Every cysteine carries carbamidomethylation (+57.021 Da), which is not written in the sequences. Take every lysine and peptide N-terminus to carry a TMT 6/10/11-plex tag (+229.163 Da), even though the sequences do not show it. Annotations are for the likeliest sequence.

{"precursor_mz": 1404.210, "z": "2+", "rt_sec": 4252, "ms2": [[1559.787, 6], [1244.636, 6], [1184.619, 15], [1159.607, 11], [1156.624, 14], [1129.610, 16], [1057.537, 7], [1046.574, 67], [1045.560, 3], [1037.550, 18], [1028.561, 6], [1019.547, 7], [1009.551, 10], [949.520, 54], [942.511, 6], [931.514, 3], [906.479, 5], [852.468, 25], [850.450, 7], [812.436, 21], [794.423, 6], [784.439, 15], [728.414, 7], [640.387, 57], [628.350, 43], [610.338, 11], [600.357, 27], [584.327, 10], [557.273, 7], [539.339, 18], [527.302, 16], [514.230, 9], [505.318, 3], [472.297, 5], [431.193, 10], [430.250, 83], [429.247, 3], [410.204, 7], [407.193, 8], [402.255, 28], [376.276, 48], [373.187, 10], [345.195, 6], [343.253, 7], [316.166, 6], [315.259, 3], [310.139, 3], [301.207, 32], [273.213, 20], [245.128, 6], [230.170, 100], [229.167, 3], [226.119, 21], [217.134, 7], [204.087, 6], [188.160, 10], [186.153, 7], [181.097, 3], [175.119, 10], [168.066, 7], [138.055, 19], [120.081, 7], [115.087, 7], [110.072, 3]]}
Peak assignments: 376.276 y(1) +K, 539.339 y(2) +Y, 640.387 y(3) +T, 852.468 y(5) +PD, 949.520 y(6) +P, 1046.574 y(7) +P, 301.207 b(1) +A, 430.250 b(2) +E, 527.302 b(3) +P, 628.350 b(4) +T, 812.436 b(6) +PS, 1037.550 b(8) +PQ, 1184.619 b(9) +F, 931.514 y(6)-18, 1028.561 y(7)-18, 1129.610 y(8)-64, 1244.636 y(9)-64, 1559.787 y(12)-64, 610.338 b(4)-18, 794.423 b(6)-18, 273.213 a(1), 402.255 a(2), 600.357 a(4), 784.439 a(6), 1009.551 a(8), 1156.624 a(9), 217.134 FP-28 internal, 226.119 PQ internal, 245.128 FP internal, 310.139 PPD internal, 316.166 PFA internal, 373.187 PQF internal, 407.193 PPPD internal, 410.204 PSPQ internal, 431.193 PFAD internal, 557.273 PSPQF internal, 120.081 imm(F), 230.170 tag ion
Top candidate: AEPTPSPQFPFADM[Oxidation]PPPDTYK [confident]
Formula: C124[13C]8H193N25[15N]2O38S
Monoisotopic mass: 2806.3930 Da
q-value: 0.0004
Taxon: Mus musculus
Observed mass: 2806.405 Da
Order taken from the database: P5-S6, P7-Q8, P10-M14, P17-D18

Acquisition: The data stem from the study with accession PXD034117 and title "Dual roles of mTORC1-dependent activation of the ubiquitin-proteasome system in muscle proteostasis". Organism: Mus musculus. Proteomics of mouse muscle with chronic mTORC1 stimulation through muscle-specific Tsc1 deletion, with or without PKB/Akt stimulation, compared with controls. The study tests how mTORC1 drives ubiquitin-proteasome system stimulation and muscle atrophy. Experimental condition: material: skeletal muscle. Proteins were proteolysed with trypsin. The instrument was Q Exactive HF.